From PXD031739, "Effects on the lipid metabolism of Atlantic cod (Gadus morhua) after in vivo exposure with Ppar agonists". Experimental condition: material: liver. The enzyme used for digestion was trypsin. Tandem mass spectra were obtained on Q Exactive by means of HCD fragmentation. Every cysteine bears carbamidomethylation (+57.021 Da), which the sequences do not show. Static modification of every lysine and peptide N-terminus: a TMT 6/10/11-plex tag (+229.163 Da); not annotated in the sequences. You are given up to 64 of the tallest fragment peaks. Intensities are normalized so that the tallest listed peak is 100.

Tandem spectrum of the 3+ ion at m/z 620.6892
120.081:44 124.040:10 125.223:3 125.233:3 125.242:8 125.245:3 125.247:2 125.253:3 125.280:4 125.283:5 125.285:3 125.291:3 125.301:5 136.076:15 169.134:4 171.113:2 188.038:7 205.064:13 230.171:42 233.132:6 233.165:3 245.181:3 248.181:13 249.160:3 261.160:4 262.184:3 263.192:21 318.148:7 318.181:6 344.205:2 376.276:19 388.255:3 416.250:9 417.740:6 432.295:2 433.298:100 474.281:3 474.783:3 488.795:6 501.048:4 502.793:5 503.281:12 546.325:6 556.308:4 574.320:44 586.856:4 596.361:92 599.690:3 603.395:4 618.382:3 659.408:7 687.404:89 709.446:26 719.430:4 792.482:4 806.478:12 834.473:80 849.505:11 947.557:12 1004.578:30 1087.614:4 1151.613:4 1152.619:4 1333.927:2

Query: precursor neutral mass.
The value is 1859.046 Da, the product of (m/z − 1.00728) and 3.

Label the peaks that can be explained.
- y1, 376.28
- y2, 433.30
- y3, 596.36
- y4, 709.45
- b1, 416.25
- b2, 503.28
- b3, 574.32
- b4, 687.40
- b5, 834.47
- b6, 947.56
- b7, 1004.58
- b8, 1151.61
- y5-CH4SO, 792.48
- y6-CH4SO, 849.51
- b3-H2O, 556.31
- b8-CH4SO, 1087.61
- a1, 388.26
- a3, 546.33
- a4, 659.41
- a5, 806.48
- internal LG, 171.11
- internal GM[Oxidation], 205.06
- internal LF-CO, 233.17
- internal LF, 261.16
- internal LGM[Oxidation], 318.15
- internal FLG, 318.18
- imm. F, 120.08
- imm. Y, 136.08
- tag ion, 230.17
- b8 iso1, 1152.62

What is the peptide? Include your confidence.
WSALFLGM[Oxidation]LYGK (0.99)